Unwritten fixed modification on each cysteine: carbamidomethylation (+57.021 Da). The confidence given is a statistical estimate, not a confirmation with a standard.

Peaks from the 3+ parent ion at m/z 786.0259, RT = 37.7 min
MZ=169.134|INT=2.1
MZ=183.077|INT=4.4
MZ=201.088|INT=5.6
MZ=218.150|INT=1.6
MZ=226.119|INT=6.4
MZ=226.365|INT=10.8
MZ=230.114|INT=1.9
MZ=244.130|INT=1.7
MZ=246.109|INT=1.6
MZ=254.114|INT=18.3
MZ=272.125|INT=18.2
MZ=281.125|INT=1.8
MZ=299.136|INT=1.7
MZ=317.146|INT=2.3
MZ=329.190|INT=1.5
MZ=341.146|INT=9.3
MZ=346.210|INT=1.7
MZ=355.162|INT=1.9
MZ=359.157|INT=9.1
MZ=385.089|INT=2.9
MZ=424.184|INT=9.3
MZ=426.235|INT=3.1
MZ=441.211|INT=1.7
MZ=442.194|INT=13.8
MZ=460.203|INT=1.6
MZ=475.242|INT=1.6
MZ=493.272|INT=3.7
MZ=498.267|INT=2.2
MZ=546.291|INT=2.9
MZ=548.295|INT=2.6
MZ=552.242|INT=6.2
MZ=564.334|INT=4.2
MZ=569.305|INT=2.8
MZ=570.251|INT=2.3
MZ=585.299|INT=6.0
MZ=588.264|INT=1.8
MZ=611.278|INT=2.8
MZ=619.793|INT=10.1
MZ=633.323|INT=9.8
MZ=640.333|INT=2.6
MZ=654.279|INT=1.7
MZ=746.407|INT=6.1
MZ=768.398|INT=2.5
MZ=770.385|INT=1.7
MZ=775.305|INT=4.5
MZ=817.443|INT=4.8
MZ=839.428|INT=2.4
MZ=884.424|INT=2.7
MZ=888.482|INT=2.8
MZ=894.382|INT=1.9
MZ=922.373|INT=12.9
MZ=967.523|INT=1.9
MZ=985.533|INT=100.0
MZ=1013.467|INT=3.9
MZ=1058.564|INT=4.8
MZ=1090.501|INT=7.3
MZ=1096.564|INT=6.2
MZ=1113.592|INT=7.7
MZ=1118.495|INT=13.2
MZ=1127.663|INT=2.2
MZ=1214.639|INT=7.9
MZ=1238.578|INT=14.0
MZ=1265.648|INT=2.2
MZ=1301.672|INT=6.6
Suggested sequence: RMEDEGGFPVPQENGQPESPR (prob. 90%)
Formula: C98H150N30O36S | Calculated monoisotopic mass: 2355.0550 Da | Precursor mass error: +0.4 ppm | Intensity explained: 19% | Bond coverage: 7 of 20 | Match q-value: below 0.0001 | Protein: Protein FAM83H (FAM83H, Q6ZRV2) | Position in protein: 980-1000 | Taxon: Homo sapiens | Observed mass: 2355.056 Da | Stretches of unproven order: R1-G7, P9-V10, P11-Q12, G15-Q16, P17-R21
Fragment ions: 585.299 (y(5)), 611.278 (y(11)-NH3^2+), 619.793 (y(11)^2+), 770.385 (y(7)), 775.305 (b(7)), 884.424 (y(8)), 894.382 (a(8)), 922.373 (b(8)), 1013.467 (y(9)), 1090.501 (a(10)), 1118.495 (b(10)), 1238.578 (y(11))

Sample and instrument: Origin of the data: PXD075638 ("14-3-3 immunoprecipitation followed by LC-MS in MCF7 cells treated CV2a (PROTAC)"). Organism(s): Homo sapiens. Pan-14-3-3 antibody immunoprecipitation from 1 mg lysate on protein A/G magnetic beads, on-bead trypsin digestion, C18 desalting; nanoLC C18 50 cm, 68 min gradient, Orbitrap Exploris 480, DDA HCD positive mode. Sample conditions: strain: MCF7; material: cells; extract: pan-14-3-3 immunoprecipitation. Proteins were subjected to digestion with trypsin. Fragmentation: HCD; instrument: Orbitrap Exploris 480.